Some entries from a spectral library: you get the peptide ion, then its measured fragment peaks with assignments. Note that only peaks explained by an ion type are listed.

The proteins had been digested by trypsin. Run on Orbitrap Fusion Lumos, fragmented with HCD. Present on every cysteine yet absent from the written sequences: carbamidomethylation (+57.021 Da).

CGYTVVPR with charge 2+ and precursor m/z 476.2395
133.044  182 "a1"
136.076  999 "imm(Y)"
175.120  193 "y1"
190.065  77 "a2"
218.060  276 "b2"
255.146  67 "y2-NH3"
272.173  212 "y2"
371.242  173 "y3"
381.125  165 "b3"
467.236  72 "precursor-H2O++"
470.311  216 "y4"
571.359  413 "y5"
734.423  180 "y6"
791.444  103 "y7"
ID confidence: 99%

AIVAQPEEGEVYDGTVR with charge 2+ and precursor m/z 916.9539
143.118  69 "int VA-CO"
157.134  347 "a2"
171.113  138 "int VA"
175.119  48 "y1"
185.129  368 "b2"
199.108  21 "int PE-CO"
200.103  90 "int AQ"
213.160  15 "int IV"
227.103  53 "int PE"
274.188  19 "y2"
284.198  512 "b3"
299.172  220 "int VAQ"
327.240  68 "a4"
338.136  16 "int PEE-H2O"
355.235  293 "b4"
356.146  41 "int PEE"
412.257  18 "int IVAQ"
432.258  319 "y4"
455.299  42 "a5"
483.294  77 "b5"
542.211  28 "int PEEGE"
547.285  50 "y5"
641.279  23 "int PEEGEV"
666.809  18 "y12-H2O++"
675.814  185 "y12++"
710.348  111 "y6"
730.838  92 "y13-H2O++"
809.417  91 "y7"
938.459  27 "y8"
995.481  170 "y9"
1124.523  98 "y10"
1253.565  48 "y11"
1332.607  32 "y12-H2O"
1350.619  999 "y12"
1461.653  50 "y13-NH3"
1478.677  43 "y13"
1479.680  43 "y13 isotope"
1549.713  56 "y14"
ID confidence: 99%

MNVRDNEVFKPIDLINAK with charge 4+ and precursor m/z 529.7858
120.081  518 "imm(F)"
129.103  999 "y1-H2O"
130.087  110 "y1-NH3"
147.113  201 "y1"
201.124  109 "y2-NH3"
246.092  127 "b2"
332.194  154 "y3"
442.268  231 "y8++"
445.278  135 "y4"
506.315  100 "y9++"
558.363  120 "y5"
624.352  227 "y16+++"
662.367  656 "y17+++"
673.389  181 "y6"
859.374  128 "b7"
877.479  119 "y15-H2O++"
883.526  695 "y8"
ID confidence: 99%